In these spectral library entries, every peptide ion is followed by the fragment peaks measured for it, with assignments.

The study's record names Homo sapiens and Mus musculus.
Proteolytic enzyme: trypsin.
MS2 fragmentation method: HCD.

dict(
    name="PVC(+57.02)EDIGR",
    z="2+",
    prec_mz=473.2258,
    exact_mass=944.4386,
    masses=[110.071, 120.080, 127.086, 129.102, 130.086, 133.043, 136.075, 142.086, 143.118, 147.113, 153.102, 169.097, 169.133, 173.129, 175.119, 181.097, 187.107, 197.128, 199.107, 201.123, 207.112, 215.102, 227.102, 234.145, 260.197, 262.140, 345.224, 357.540, 375.230, 405.107, 428.262, 460.249, 462.753, 483.272, 487.274, 527.287, 535.302, 535.805, 562.314, 575.327, 589.297, 591.821, 601.325, 621.302, 697.397, 698.399, 704.389, 744.434, 745.443, 749.323, 808.463, 809.480, 826.458, 827.448, 843.504, 844.504, 846.480, 848.388, 923.485, 924.490, 941.504, 955.534, 972.552, 973.551],
    heights=[4, 14, 8, 25, 20, 3, 29, 8, 3, 29, 5, 6, 40, 4, 12, 4, 100, 10, 16, 3, 11, 27, 15, 3, 3, 8, 13, 6, 3, 3, 5, 3, 4, 4, 3, 4, 18, 37, 5, 8, 6, 4, 5, 5, 3, 4, 3, 3, 5, 46, 3, 6, 5, 9, 11, 15, 3, 20, 7, 9, 4, 3, 8, 16],
    ion=["", "", "", "", "", "immonium C(cam)", "", "", "", "", "", "", "a2", "", "y1", "", "", "b2", "", "", "", "", "", "", "", "", "y3", "", "", "internal C(+57.02)ED", "", "y4", "", "", "", "", "", "", "", "", "y5", "", "", "", "", "", "", "", "", "y6", "", "", "", "", "", "", "", "y7", "", "", "", "", "", ""]
)
Confidence in the match: secure